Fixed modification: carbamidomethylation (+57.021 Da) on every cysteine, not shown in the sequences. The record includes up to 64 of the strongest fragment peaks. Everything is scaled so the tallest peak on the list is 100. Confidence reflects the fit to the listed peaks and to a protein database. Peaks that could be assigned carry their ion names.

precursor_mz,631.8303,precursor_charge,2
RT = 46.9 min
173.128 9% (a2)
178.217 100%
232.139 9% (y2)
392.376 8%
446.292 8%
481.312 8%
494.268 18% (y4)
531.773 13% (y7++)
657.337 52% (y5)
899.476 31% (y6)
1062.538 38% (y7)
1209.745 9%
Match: VTYK[GG]YYVGR (0.99)
Mods: a diglycine remnant of ubiquitin on K4
Formula: C59H87N15O16
Calculated monoisotopic mass: 1261.6455 Da
Precursor mass error: +0.4 ppm
Share of listed intensity explained: 56%
Backbone bonds with an ion: 5 of 8
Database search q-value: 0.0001
From protein: PCI domain-containing protein 2 (PCID2, Q5JVF3)
Location: 210-218
Protein's organism: Homo sapiens
Measured neutral mass: 1261.646 Da

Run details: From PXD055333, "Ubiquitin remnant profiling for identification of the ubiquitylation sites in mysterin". Source organism: Homo sapiens. Recorded for this sample: strain: HEK293T; material: cells; genotype: mysterin RING finger and ATPase mutant (H4014N/K2426A/K2775A) overexpression; extract: K-ε-GG ubiquitin remnant peptide enrichment. Proteolytic enzyme: trypsin. Setup: Orbitrap Fusion Lumos, HCD.